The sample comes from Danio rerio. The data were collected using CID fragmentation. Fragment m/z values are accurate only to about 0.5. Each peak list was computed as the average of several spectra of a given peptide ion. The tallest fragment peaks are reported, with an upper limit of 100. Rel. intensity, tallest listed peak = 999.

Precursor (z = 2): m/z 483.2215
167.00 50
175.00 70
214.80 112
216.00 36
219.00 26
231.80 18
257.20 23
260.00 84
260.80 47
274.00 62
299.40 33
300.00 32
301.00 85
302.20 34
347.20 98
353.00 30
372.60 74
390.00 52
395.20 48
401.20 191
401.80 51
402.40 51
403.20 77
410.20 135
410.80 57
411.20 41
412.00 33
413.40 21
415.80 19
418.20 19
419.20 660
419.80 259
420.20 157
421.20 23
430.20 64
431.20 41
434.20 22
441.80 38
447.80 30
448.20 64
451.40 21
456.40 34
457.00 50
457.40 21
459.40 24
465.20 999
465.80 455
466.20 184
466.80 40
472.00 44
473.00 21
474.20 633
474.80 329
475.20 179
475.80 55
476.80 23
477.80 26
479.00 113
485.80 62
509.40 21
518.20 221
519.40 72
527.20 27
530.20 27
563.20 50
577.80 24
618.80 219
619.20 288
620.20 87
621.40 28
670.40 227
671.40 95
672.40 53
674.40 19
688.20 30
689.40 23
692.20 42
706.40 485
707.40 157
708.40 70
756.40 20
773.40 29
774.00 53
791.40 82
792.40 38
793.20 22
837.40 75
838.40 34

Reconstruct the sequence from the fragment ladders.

The precursor, m/z 483.2215 with charge state 2+, has neutral mass 964.428 Da.

y series, read from the C-terminus, starting from water plus a proton (19.018):
y1 175.00: +155.98 = R
y3 403.20: +228.20 = a gap that could be D + L/I, or E + V, or M + P, or N + N
y4 518.20: +115.00 = D
y5 619.20: +101.00 = T
y6 706.40: +87.20 = S
y7 837.40: +131.00 = M
MH+ minus the last y ion: 128.04 = a gap that could be K/Q, or A + G

b ladder from the N-terminus, baseline proton = 1.007:
b 260.00: +258.99 = a gap that could be C + R, or K/Q + M
b 347.20: +87.20 = S
b 448.20: +101.00 = T
b 563.20: +115.00 = D
b 692.20: +129.00 = E
b 791.40: +99.20 = V
Step from the final b ion to the whole peptide (MH+ - H2O): 156.03 = R

Together the steps give <gap 128.04>MSTDEVR, with each open stretch written as its mass.

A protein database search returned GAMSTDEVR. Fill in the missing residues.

128.04: GA, 128.059 by calculation
Peptide mass: 964.428 Da (calculated).

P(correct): 0.99
Labelled peaks: 175.00 is y1 | 257.20 is y2-NH3 | 260.00 is b3 | 347.20 is b4 | 403.20 is y3 | 410.20 is y7-H2O++ | 419.20 is y7++ | 430.20 is b5-H2O | 448.20 is b5 | 474.20 is prec-H2O++ | 518.20 is y4 | 563.20 is b6 | 619.20 is y5 | 620.20 is y5 M+1 | 692.20 is b7 | 706.40 is y6 | 707.40 is y6 M+1 | 773.40 is b8-H2O | 791.40 is b8 | 792.40 is b8 M+1 | 837.40 is y7 | 838.40 is y7 M+1